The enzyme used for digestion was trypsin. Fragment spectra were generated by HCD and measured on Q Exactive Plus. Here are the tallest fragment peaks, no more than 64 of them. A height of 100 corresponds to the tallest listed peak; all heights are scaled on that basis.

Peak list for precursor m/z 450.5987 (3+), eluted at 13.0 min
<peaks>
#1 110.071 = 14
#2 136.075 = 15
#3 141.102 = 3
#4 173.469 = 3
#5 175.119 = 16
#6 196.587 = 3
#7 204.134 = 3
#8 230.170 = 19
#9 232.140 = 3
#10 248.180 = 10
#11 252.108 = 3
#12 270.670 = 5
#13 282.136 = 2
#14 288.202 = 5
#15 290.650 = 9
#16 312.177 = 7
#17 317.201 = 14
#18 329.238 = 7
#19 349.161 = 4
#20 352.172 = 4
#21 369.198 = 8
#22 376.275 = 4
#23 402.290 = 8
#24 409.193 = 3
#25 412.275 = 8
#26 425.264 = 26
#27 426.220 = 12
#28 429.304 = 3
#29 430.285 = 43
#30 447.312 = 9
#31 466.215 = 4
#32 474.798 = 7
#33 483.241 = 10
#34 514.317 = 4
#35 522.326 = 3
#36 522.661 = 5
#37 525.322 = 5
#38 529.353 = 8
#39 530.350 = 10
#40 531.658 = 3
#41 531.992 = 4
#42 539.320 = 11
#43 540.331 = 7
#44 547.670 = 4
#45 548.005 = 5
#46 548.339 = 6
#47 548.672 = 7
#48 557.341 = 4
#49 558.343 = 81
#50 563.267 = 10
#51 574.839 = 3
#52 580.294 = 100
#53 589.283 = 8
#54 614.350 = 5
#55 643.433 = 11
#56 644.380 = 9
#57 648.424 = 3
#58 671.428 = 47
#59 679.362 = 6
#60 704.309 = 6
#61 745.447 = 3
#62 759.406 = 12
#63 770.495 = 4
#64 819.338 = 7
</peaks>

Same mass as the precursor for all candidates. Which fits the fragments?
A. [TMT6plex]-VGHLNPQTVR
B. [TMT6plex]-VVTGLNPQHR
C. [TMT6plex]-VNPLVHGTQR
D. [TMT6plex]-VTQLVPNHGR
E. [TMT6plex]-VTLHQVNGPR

The answer is D.

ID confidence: 0.99
Annotation: 175.119 -> y1 | 232.140 -> y2 | 369.198 -> y3 | 483.241 -> y4 | 580.294 -> y5 | 290.650 -> y5++ | 679.362 -> y6 | 329.238 -> b1 | 430.285 -> b2 | 558.343 -> b3 | 671.428 -> b4 | 770.495 -> b5 | 352.172 -> y3-NH3 | 466.215 -> y4-NH3 | 563.267 -> y5-NH3 | 282.136 -> y5-NH3++ | 412.275 -> b2-H2O | 540.331 -> b3-H2O | 402.290 -> a2 | 530.350 -> a3 | 643.433 -> a4 | 252.108 -> NH internal | 349.161 -> PNH internal | 110.071 -> immonium H | 230.170 -> intact tag